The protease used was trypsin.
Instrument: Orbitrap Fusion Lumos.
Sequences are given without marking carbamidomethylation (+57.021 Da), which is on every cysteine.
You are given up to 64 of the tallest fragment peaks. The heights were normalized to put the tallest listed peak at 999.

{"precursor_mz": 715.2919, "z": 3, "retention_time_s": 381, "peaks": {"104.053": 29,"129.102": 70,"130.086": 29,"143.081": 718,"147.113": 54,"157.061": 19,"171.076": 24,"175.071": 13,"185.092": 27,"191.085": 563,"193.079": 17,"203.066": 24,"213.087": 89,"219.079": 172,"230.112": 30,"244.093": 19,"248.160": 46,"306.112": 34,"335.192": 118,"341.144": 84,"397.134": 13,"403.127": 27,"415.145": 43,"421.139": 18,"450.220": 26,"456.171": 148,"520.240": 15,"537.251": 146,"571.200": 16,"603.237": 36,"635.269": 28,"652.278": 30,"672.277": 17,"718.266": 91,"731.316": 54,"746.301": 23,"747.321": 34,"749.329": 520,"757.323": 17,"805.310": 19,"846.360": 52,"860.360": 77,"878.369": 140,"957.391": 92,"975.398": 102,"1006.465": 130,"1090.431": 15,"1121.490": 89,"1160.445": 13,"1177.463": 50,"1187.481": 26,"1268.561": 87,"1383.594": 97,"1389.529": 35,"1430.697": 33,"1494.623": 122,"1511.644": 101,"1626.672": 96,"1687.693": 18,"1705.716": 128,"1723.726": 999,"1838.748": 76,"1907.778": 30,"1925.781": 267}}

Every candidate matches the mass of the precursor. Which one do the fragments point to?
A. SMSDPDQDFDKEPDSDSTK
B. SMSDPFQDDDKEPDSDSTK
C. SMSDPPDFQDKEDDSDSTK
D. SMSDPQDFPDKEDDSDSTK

Answer A: SMSDPDQDFDKEPDSDSTK.

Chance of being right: 0.99
Peak labels: 104.053 Imm-M | 129.102 y1-H2O | 130.086 y1-NH3 | 147.113 y1 | 175.071 int(SD-CO) | 185.092 int(DP-CO) | 191.085 a2 | 203.066 int(SD) | 213.087 int(DP) | 219.079 b2 | 244.093 int(DQ) | 248.160 y2 | 306.112 b3 | 335.192 y3 | 341.144 int(PDQ) | 403.127 b4-H2O | 415.145 int(SDPD) | 421.139 b4 | 450.220 y4 | 456.171 int(DPDQ) | 520.240 int(FDKE) | 537.251 y5 | 603.237 int(PDQDF) | 652.278 y6 | 718.266 int(PDQDFD) | 731.316 y7-H2O | 747.321 y13-H2O 2+ | 749.329 y7 | 860.360 y8-H2O | 878.369 y8 | 1006.465 y9 | 1121.490 y10 | 1268.561 y11 | 1383.594 y12 | 1494.623 y13-NH3 | 1511.644 y13 | 1626.672 y14 | 1705.716 y15-H2O | 1723.726 y15 | 1838.748 y16 | 1907.778 y17-H2O | 1925.781 y17